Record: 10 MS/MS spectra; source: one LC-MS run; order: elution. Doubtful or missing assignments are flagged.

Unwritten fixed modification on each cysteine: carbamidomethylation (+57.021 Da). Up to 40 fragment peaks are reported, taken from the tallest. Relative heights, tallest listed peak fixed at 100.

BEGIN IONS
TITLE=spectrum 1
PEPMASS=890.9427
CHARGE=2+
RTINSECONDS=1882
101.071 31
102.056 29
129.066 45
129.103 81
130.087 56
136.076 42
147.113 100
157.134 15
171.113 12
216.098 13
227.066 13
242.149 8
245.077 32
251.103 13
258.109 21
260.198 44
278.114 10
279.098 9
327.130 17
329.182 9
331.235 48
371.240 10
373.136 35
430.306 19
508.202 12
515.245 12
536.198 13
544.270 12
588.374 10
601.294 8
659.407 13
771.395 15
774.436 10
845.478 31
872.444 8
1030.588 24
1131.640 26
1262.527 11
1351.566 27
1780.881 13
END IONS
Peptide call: GAEDYNTGKADASAVAIK
Match probability: 99%
Could also be: none in contention
Elemental formula: C75H121N21O29 | Backbone bonds with an ion: 14 of 17 | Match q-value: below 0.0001
Fragment annotation: y1 (147.11) | y2 (260.20) | y3 (331.24) | y4 (430.31) | y6 (588.37) | y7 (659.41) | y8 (774.44) | y9 (845.48) | y11 (1030.59) | y12 (1131.64) | b2 (129.07) | b3 (258.11) | b4 (373.14) | b5 (536.20) | b14 (1351.57) | y1-H2O (129.10) | y1-NH3 (130.09) | b13-H2O (1262.53) | a2 (101.07) | a5 (508.20) | p (1780.88) | AV internal (171.11) | NT internal (216.10) | ED-H2O internal (227.07) | AVA internal (242.15) | ED internal (245.08) | DY-CO internal (251.10) | YN internal (278.11) | DY internal (279.10) | ASAV internal (329.18) | Imm-E (102.06) | Imm-Y (136.08)

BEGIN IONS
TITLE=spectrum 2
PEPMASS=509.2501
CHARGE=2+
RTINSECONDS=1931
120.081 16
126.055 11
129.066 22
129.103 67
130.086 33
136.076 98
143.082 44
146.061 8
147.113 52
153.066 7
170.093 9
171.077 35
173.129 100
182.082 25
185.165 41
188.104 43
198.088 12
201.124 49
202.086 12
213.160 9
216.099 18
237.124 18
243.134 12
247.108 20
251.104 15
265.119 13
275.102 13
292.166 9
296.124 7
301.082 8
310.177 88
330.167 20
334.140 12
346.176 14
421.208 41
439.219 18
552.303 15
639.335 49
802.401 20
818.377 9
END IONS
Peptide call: NTYSIEYK
Match probability: 99%
Could also be: none in contention
Elemental formula: C46H68N10O16 | Backbone bonds with an ion: 6 of 7 | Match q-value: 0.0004
Fragment annotation: y1 (147.11) | y2 (310.18) | y3 (439.22) | y4 (552.30) | y5 (639.34) | y6 (802.40) | b2 (216.10) | y1-H2O (129.10) | y1-NH3 (130.09) | y2-H2O (292.17) | y3-H2O (421.21) | b2-H2O (198.09) | a2 (188.10) | SI-CO internal (173.13) | SI internal (201.12) | TY-CO internal (237.12) | IE internal (243.13) | TY-H2O internal (247.11) | YS internal (251.10) | TY internal (265.12) | SIE internal (330.17) | Imm-Y (136.08)

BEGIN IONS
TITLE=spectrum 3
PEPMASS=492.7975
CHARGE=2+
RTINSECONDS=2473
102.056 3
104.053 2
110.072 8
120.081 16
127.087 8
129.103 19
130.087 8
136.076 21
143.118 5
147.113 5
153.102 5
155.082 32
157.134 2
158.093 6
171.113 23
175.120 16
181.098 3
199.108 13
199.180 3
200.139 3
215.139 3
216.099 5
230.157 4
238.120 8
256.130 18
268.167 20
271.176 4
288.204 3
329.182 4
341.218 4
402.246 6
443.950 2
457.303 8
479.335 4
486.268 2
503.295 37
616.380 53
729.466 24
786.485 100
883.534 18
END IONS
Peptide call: TPGLITNLR
Match probability: 99%
Could also be: none in contention
Elemental formula: C43H77N13O13 | Backbone bonds with an ion: 8 of 8 | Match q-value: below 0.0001
Fragment annotation: y1 (175.12) | y2 (288.20) | y3 (402.25) | y4 (503.30) | y5 (616.38) | y6 (729.47) | y7 (786.49) | y8 (883.53) | b2 (199.11) | b3 (256.13) | y1-NH3 (158.09) | y2-NH3 (271.18) | y4-NH3 (486.27) | b2-H2O (181.10) | b3-H2O (238.12) | a2 (171.11) | PG-CO internal (127.09) | PG internal (155.08) | IT internal (215.14) | TN internal (216.10) | PGL internal (268.17) | ITN internal (329.18)

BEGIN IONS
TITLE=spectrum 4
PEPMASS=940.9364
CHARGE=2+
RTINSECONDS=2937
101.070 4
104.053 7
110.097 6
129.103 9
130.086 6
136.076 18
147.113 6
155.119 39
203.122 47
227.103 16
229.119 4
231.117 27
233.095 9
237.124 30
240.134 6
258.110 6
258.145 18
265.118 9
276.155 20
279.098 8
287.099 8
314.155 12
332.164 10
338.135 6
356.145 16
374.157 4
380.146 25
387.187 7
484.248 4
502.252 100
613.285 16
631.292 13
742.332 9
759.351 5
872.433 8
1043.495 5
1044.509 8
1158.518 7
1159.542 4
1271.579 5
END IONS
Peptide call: VMTYDLDGNLQEPEEK
Match probability: 99%
Could also be: none in contention
Elemental formula: C80H125N19O31S | Backbone bonds with an ion: 10 of 15 | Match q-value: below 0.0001
Fragment annotation: y1 (147.11) | y2 (276.16) | y4 (502.25) | y5 (631.29) | y6 (759.35) | y7 (872.43) | y9 (1043.50) | y10 (1158.52) | b2 (231.12) | b3 (332.16) | y1-H2O (129.10) | y1-NH3 (130.09) | y2-H2O (258.15) | y3-H2O (387.19) | y5-H2O (613.29) | y6-NH3 (742.33) | b3-H2O (314.16) | a2 (203.12) | EP internal (227.10) | DL internal (229.12) | MT internal (233.10) | TY-CO internal (237.12) | QE internal (258.11) | TY internal (265.12) | YD internal (279.10) | DGN internal (287.10) | EPE-H2O internal (338.14) | EPE internal (356.15) | TYD internal (380.15) | Imm-Q (101.07) | Imm-M (104.05) | Imm-Y (136.08)

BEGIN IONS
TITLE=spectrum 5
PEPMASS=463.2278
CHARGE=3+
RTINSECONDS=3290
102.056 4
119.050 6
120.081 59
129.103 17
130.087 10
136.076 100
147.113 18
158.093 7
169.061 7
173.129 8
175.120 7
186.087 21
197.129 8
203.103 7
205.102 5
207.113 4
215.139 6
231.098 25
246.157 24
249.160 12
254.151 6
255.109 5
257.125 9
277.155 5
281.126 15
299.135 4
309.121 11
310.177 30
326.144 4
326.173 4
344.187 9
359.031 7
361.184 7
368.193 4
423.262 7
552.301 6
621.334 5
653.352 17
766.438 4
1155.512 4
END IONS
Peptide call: YAEQGAFFLDAR
Match probability: 90%
Could also be: none in contention
Elemental formula: C64H90N16O19 | Backbone bonds with an ion: 4 of 11 | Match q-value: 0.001
Fragment annotation: y1 (175.12) | y2 (246.16) | y3 (361.18) | y5 (621.33) | y1-NH3 (158.09) | a2 (207.11) | Imm-E (102.06) | Imm-F (120.08) | Imm-Y (136.08)
Another precursor seems to contribute: ANASLYLTEIYK, charge 3, m/z 462.58; its peaks: y1 (147.11) | b2 (186.09) | b3 (257.13) | y2 (310.18) | y3 (423.26) | y4 (552.30) | y5 (653.35) | y6 (766.44)

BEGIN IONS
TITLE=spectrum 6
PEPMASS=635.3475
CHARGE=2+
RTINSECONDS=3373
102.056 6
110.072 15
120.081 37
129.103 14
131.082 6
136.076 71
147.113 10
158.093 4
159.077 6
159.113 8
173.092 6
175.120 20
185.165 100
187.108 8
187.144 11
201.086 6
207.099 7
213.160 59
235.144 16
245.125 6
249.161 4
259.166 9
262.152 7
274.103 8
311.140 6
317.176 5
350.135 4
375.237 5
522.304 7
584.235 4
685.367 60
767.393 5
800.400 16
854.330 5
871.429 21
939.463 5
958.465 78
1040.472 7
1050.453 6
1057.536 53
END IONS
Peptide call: VLVSADYFISR
Match probability: 99%
Could also be: none in contention
Elemental formula: C59H92N14O17 | Backbone bonds with an ion: 9 of 10 | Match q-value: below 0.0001
Fragment annotation: y1 (175.12) | y2 (262.15) | y3 (375.24) | y4 (522.30) | y5 (685.37) | y6 (800.40) | y7 (871.43) | y8 (958.47) | y9 (1057.54) | b2 (213.16) | y1-NH3 (158.09) | y2-NH3 (245.13) | a2 (185.17) | SA-CO internal (131.08) | SA internal (159.08) | VS-CO internal (159.11) | VS internal (187.11) | SAD internal (274.10) | YF internal (311.14) | ADY internal (350.14) | Imm-F (120.08) | Imm-Y (136.08)

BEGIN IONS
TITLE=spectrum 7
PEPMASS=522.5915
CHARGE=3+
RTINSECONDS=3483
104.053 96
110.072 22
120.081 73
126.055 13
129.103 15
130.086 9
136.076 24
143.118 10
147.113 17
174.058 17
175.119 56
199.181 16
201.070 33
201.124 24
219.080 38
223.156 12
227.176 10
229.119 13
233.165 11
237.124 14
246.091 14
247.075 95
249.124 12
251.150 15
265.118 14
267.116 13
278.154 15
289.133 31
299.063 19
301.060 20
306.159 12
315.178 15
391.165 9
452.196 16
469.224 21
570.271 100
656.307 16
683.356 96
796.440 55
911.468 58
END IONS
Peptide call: MNVESTADDILVMK
Match probability: 60%
Could also be: none in contention
Fragment annotation: y1 (147.11) | y2 (278.15) | b2 (246.09) | y1-H2O (129.10) | y1-NH3 (130.09) | Imm-M (104.05)

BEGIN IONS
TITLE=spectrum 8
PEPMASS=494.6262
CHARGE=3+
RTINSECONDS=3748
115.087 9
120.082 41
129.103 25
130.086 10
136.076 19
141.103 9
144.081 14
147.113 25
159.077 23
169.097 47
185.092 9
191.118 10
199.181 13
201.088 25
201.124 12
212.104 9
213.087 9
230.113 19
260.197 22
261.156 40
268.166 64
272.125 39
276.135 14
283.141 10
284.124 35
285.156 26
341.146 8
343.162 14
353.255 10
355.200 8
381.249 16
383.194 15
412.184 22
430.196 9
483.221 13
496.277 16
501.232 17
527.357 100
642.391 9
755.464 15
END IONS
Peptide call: SAAAEALLLDPAVIK
Match probability: 99%
Could also be: none in contention
Elemental formula: C67H116N16O21 | Backbone bonds with an ion: 9 of 14 | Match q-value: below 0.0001
Fragment annotation: y1 (147.11) | y2 (260.20) | y5 (527.36) | y6 (642.39) | y7 (755.46) | b2 (159.08) | b3 (230.11) | b5 (430.20) | b6 (501.23) | y1-H2O (129.10) | y1-NH3 (130.09) | b3-H2O (212.10) | b4-H2O (283.14) | b5-H2O (412.18) | b6-H2O (483.22) | PAV internal (268.17) | AAE internal (272.13) | DPA internal (284.12) | AAAE internal (343.16) | PAVI internal (381.25) | DPAV internal (383.19)

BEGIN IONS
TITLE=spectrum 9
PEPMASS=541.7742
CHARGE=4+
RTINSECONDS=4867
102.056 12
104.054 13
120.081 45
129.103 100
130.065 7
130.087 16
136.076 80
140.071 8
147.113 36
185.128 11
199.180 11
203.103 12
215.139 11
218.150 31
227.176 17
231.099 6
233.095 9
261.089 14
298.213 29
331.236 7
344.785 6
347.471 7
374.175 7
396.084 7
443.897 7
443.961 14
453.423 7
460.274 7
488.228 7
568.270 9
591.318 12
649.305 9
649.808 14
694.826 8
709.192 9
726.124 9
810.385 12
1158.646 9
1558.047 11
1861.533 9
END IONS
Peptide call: TEKEYFDRLDYLMELAK
Match probability: 99%
Could also be: none in contention
Elemental formula: C98H150N22O31S | Backbone bonds with an ion: 8 of 16 | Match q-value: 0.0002
Fragment annotation: y1 (147.11) | y2 (218.15) | y3 (331.24) | y4 (460.27) | y5 (591.32) | b2 (231.10) | b4 (488.23) | b10^2 (649.31) | y1-H2O (129.10) | y1-NH3 (130.09) | a2 (203.10) | LA internal (185.13) | ME-CO internal (233.10) | ME internal (261.09) | LME internal (374.18) | Imm-E (102.06) | Imm-M (104.05) | Imm-F (120.08) | Imm-Y (136.08)

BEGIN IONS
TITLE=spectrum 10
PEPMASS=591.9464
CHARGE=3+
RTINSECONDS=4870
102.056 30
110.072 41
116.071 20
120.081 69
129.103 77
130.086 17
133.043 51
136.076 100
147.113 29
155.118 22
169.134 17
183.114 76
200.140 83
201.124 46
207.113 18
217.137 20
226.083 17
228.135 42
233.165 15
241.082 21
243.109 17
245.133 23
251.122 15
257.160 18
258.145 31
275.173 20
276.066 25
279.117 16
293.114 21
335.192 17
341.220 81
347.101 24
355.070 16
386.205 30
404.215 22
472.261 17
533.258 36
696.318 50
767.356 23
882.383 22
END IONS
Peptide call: NLLMFLCDAYEEQK
Match probability: 99%
Could also be: none in contention
Elemental formula: C78H120N18O25S2 | Backbone bonds with an ion: 10 of 13 | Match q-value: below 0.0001
Fragment annotation: y1 (147.11) | y2 (275.17) | y3 (404.22) | y4 (533.26) | y5 (696.32) | y6 (767.36) | y7 (882.38) | b2 (228.14) | b3 (341.22) | b4 (472.26) | y1-H2O (129.10) | y1-NH3 (130.09) | y2-H2O (257.16) | y2-NH3 (258.15) | y3-H2O (386.21) | a2 (200.14) | LM-CO internal (217.14) | LM internal (245.13) | MF-CO internal (251.12) | CD internal (276.07) | MF internal (279.12) | YE internal (293.11) | CDA internal (347.10) | Imm-E (102.06) | Imm-F (120.08) | Imm-C(cam) (133.04) | Imm-Y (136.08)

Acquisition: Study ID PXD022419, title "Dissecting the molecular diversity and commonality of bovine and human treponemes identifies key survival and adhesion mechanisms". The protein sample was treated with trypsin for digestion. These spectra were measured on Q Exactive.